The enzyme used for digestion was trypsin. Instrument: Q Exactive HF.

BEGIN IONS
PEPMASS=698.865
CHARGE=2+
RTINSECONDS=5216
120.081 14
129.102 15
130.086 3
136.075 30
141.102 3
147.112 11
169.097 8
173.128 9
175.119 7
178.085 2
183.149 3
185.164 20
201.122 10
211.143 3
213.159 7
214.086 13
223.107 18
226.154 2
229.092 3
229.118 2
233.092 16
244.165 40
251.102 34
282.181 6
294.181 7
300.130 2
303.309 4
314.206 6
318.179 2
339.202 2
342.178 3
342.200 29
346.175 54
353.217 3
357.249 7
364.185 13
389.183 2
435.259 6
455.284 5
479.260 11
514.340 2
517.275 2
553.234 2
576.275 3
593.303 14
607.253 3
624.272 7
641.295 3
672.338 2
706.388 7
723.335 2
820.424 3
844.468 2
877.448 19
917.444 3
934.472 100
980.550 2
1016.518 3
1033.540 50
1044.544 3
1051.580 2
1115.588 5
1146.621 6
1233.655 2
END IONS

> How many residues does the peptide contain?
It has 13 residues.

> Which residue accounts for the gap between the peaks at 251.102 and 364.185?
Gap 113.083: leucine or isoleucine (L/I), residue mass 113.084.

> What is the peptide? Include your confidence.
YSIVGGNINNAFK, 0.99

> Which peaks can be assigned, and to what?
F immonium = 120.081; y1-H2O = 129.102; y1-NH3 = 130.086; Y immonium = 136.075; y1 = 147.112; internal-SI-CO = 173.128; internal-IV-CO = 185.164; internal-SI = 201.122; internal-IV = 213.159; a2 = 223.107; internal-NN = 229.092; b2-H2O = 233.092; b2 = 251.102; y2 = 294.181; internal-NNA = 300.130; internal-NIN = 342.178; b3-H2O = 346.175; b3 = 364.185; y4 = 479.260; y10++ = 517.275; y5-NH3 = 576.275; y5 = 593.303; y6 = 706.388; y7 = 820.424; y8 = 877.448; y9-NH3 = 917.444; y9 = 934.472; y10-NH3 = 1016.518; y10 = 1033.540; y11 = 1146.621; y12 = 1233.655

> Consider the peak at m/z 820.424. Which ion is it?
m/z: 820.424 | Ion: y7 | Description: the last 7 residues (NINNAFK), charge 1+

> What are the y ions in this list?
y1, y2, y4, y5, y6, y7, y8, y9, y10, y11 and y12.